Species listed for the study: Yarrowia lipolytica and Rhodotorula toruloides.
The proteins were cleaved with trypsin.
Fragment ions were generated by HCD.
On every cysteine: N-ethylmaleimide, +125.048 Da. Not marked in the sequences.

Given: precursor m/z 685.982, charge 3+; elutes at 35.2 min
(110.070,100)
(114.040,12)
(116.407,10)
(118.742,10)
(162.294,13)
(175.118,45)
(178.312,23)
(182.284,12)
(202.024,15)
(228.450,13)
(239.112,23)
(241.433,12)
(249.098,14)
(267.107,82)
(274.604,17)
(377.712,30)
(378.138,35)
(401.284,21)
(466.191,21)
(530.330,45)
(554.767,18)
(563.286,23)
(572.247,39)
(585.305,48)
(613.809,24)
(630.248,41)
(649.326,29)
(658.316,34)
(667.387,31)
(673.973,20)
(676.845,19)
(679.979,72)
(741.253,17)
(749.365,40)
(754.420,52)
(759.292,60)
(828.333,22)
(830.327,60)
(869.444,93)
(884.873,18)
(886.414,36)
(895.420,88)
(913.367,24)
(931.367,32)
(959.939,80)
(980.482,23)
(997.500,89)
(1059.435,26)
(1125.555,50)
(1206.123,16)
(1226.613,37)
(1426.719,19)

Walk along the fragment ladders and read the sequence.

The precursor has m/z 685.982 and charge 3+, which gives a neutral mass of 2054.924 Da.

The y series goes from the C-terminus, and its starting value is water plus a proton (19.018):
y1 175.118: +156.100 = R
y3 401.284: +226.166 = perhaps L/I + L/I
y4 530.330: +129.046 = E
y5 667.387: +137.057 = H
y6 754.420: +87.033 = S
y7 869.444: +115.024 = D
y8 997.500: +128.056 = Q
y9 1125.555: +128.055 = Q
y10 1226.613: +101.058 = T
From: last y ion; to: whole peptide (MH+); difference: 829.32 = a gap, not read here

Reading the b ions from the N-terminus, with a proton (1.007) as the start:
b2 267.107: +266.100 = a gap that fits E + H (order open)
b(n) 630.248: +363.141 = a gap, not read here
b(n) 759.292: +129.044 = E
b(n) 830.327: +71.035 = A
b(n) 931.367: +101.040 = T
b(n) 1059.435: +128.068 = Q

The steps fix [266.100 Da][363.141 Da]EATQQDSHE[226.166 Da]R, where a mass stands for residues that they leave open.

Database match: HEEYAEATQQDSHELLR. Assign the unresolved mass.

266.100 Da is HE, whose residues add up to 266.102.
363.141 Da is EYA, whose residues add up to 363.143.
226.166 Da is LL, whose residues add up to 226.168.
Total: 2054.929 Da calculated, 2054.924 Da from the precursor.

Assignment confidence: very high, 99%
Marked peaks: imm(H) 110.070; y1 175.118; a2 239.112; b2-H2O 249.098; b2 267.107; y6++ 377.712; b3-H2O 378.138; y3 401.284; b8++ 466.191; y4 530.330; y9-NH3++ 554.767; y9++ 563.286; y10++ 613.809; b5 630.248; y11++ 649.326; y5 667.387; p-H2O+++ 679.979; y13++ 749.365; y6 754.420; b6 759.292; b14++ 828.333; b7 830.327; y7 869.444; b15++ 884.873; y15-H2O++ 886.414; y15++ 895.420; b8-H2O 913.367; b8 931.367; y16++ 959.939; y8-NH3 980.482; y8 997.500; b9 1059.435; y9 1125.555; y10 1226.613